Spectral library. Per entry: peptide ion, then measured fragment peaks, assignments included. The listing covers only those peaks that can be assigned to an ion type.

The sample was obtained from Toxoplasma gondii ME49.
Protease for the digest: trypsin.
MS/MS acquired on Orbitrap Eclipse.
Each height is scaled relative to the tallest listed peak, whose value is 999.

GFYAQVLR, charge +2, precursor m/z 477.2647
84.04 [107] <imm Q-NH3>
86.10 [214] <imm L/I>
101.07 [86] <imm Q>
120.08 [487] <imm F>
136.08 [984] <imm Y>
158.09 [26] <y_1-NH3+>
175.12 [239] <y_1+>
177.10 [684] <a_2+>
185.17 [19] <int VL-CO>
200.10 [50] <int AQ>
205.10 [133] <b_2+>
207.11 [140] <int YA-CO>
213.16 [18] <int VL>
228.14 [18] <int QV>
235.11 [69] <int YA>
271.18 [54] <y_2-NH3+>
288.20 [94] <y_2+>
299.17 [40] <int AQV>
363.17 [67] <int YAQ>
368.16 [73] <b_3+>
370.25 [26] <y_3-NH3+>
387.27 [159] <y_3+>
462.24 [26] <int YAQV>
497.32 [27] <y_4-H2O+>
498.30 [64] <y_4-NH3+>
515.33 [455] <y_4+>
569.34 [43] <y_5-NH3+>
586.37 [884] <y_5+>
732.40 [59] <y_6-NH3+>
749.43 [999] <y_6+>
Match confidence: confident